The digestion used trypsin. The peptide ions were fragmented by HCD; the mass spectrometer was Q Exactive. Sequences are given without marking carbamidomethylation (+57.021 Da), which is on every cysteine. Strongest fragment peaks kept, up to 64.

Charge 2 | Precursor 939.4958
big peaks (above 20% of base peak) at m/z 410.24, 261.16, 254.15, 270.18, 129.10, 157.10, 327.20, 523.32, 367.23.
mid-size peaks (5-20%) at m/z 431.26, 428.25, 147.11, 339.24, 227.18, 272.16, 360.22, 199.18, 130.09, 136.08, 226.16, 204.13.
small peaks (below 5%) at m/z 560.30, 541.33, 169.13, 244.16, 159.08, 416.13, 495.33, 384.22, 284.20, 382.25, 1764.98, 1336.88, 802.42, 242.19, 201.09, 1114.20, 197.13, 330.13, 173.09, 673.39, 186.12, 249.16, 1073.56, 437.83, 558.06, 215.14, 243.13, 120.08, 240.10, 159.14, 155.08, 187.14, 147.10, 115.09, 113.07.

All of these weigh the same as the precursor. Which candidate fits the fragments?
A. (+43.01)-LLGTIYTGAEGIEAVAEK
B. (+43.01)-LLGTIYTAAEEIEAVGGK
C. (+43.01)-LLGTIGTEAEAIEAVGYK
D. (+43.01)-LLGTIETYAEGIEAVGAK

Option: B; peptide: (+43.01)-LLGTIYTAAEEIEAVGGK. Matched b and y fragment ions: 7 for A, 13 for B, 6 for C and 6 for D.

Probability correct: 90%
Fragment assignments: 129.10 -> a1; 130.09 -> y1-17; 136.08 -> immonium Y; 147.11 -> y1; 155.08 -> internal-TA-18; 157.10 -> b1; 159.08 -> internal-GT; 173.09 -> internal-TA; 186.12 -> y2-18; 187.14 -> internal-TI-28; 197.13 -> internal-TI-18; 201.09 -> internal-AE; 204.13 -> y2; 215.14 -> internal-TI; 242.19 -> a2; 243.13 -> internal-EI; 254.15 -> internal-LGT-18; 261.16 -> y3; 270.18 -> b2; 272.16 -> internal-LGT; 327.20 -> b3; 330.13 -> internal-AEE; 360.22 -> y4; 410.24 -> b4-18; 428.25 -> b4; 431.26 -> y5; 523.32 -> b5-18; 541.33 -> b5; 560.30 -> y6; 673.39 -> y7; 802.42 -> y8